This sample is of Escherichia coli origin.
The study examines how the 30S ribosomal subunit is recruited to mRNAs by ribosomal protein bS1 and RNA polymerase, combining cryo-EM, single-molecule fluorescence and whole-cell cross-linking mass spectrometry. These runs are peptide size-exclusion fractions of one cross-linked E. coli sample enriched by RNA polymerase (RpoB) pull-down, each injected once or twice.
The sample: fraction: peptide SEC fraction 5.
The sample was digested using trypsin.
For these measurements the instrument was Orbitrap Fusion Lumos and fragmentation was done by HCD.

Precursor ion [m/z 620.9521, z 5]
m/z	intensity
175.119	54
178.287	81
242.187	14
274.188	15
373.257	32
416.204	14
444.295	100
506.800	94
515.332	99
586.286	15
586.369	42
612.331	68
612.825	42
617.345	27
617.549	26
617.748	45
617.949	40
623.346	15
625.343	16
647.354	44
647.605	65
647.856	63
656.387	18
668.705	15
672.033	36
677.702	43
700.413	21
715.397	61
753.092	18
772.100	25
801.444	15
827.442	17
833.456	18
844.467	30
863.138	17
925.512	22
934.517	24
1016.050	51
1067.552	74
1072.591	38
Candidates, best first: {"IPAHMIIIASHRPDITTYLLGSNAAAVVR": "90%"}
Mods: none
Cleavages seen: 12 of 28
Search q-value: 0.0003
Protein match: Universal stress protein F (uspF, P0A4P7)
Species: Escherichia coli
Residues whose order the peaks leave open: I1-T17
Peak labels: 175.119 y1, 274.188 y2, 373.257 y3, 444.295 y4, 515.332 y5, 586.369 y6, 617.549 precursor-NH3^5, 617.748 precursor-NH3^5 M+1, 617.949 precursor-NH3^5 M+2, 623.346 b17^3, 677.702 b18^3, 700.413 y7, 715.397 b19^3, 753.092 b20^3, 772.100 b21^3, 827.442 y9-NH3, 844.467 y9, 925.512 b17-H2O^2, 934.517 b17^2, 1016.050 b18^2, 1072.591 b19^2